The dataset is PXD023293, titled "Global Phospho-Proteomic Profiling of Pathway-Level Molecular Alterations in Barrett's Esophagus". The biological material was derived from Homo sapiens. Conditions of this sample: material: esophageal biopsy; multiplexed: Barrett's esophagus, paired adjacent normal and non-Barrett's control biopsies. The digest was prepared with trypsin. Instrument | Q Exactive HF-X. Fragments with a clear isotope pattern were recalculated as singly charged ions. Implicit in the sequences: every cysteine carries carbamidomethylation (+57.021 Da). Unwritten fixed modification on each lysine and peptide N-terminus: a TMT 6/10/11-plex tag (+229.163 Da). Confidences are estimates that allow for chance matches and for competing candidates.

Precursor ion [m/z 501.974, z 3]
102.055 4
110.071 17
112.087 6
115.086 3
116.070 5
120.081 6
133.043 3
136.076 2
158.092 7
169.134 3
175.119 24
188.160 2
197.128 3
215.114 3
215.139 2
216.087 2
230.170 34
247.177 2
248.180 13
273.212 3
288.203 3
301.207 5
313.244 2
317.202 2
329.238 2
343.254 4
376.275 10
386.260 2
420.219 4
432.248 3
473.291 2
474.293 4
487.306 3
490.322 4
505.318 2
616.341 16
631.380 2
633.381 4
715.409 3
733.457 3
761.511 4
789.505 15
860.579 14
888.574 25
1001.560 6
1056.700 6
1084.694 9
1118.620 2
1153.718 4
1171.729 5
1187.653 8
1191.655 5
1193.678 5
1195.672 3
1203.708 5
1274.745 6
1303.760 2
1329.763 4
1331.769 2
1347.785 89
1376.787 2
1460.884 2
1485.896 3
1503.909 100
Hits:
* AMKVPVSTGR 99%
Calculated monoisotopic mass: 1502.9009 Da; Matched intensity: 54%; Cleavages seen: 7 of 9; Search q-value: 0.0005; Taxon: Homo sapiens; Precursor neutral mass: 1502.900 Da
Interpreted peaks:
| m/z | ion |
|---|---|
| 112.09 | immonium R-NH3 |
| 158.09 | y1-NH3+ |
| 175.12 | y1+ |
| 215.11 | y2-NH3+ |
| 230.17 | tag ion |
| 273.21 | a1+ |
| 301.21 | b1+ |
| 420.22 | y4+ |
| 432.25 | b2+ |
| 616.34 | y6+ |
| 715.41 | y7+ |
| 761.51 | a3+ |
| 789.51 | b3+ |
| 860.58 | a4+ |
| 888.57 | b4+ |
| 1056.70 | a6+ |
| 1084.69 | b6+ |
| 1153.72 | b7-H2O+ |
| 1171.73 | b7+ |
| 1203.71 | y9+ |
| 1503.91 | prec+ |